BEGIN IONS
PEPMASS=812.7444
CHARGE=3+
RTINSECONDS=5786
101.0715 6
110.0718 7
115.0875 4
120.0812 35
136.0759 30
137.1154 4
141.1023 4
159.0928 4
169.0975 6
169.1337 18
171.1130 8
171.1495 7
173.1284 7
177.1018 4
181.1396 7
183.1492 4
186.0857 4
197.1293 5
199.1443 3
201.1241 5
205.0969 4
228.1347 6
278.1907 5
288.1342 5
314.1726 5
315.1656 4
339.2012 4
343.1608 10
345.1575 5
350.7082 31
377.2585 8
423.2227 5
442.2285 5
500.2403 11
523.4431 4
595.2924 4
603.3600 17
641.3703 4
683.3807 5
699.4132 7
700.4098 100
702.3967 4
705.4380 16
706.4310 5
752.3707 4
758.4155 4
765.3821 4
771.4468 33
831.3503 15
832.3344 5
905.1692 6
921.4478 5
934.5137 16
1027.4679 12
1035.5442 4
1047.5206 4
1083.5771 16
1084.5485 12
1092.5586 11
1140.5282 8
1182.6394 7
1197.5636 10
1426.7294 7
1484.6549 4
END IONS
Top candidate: LNDGHFM(+15.99)PVLGFGTYAPPEVPR(+6.02)
ID confidence: 99%
Other candidates: none found
Modifications: oxidation on M7 and a heavy SILAC label on R22 | Formula: C106[13C]6H164N28O31S | Precursor error: +3.1 ppm | Matched intensity: 68% | Backbone bonds with an ion: 15 of 21 | Observed mass: 2435.211 Da
Identified fragments: 110.07 -> H immonium, 120.08 -> F immonium, 136.08 -> Y immonium, 141.10 -> internal-AP-28, 169.10 -> internal-AP, 169.13 -> internal-PV-28, 171.11 -> internal-LG, 177.10 -> internal-GF-28, 181.14 -> y1, 197.13 -> internal-PV, 205.10 -> internal-GF, 228.13 -> b2, 278.19 -> y2, 315.17 -> a3, 343.16 -> b3, 350.71 -> y6(2+), 377.26 -> y3, 423.22 -> internal-PPEV, 603.36 -> y5, 683.38 -> y6-17, 700.41 -> y6, 771.45 -> y7, 831.35 -> b7, 934.51 -> y8, 1027.47 -> b9, 1035.54 -> y9, 1047.52 -> y19(2+), 1092.56 -> y10, 1140.53 -> b10, 1197.56 -> b11

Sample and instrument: In terms of species, the sample is from Homo sapiens. The sample: strain: SNU-1; material: cells; health: stomach cancer; fraction: fraction 7. Proteins were digested with trypsin. Instrument and fragmentation method: Q Exactive, HCD.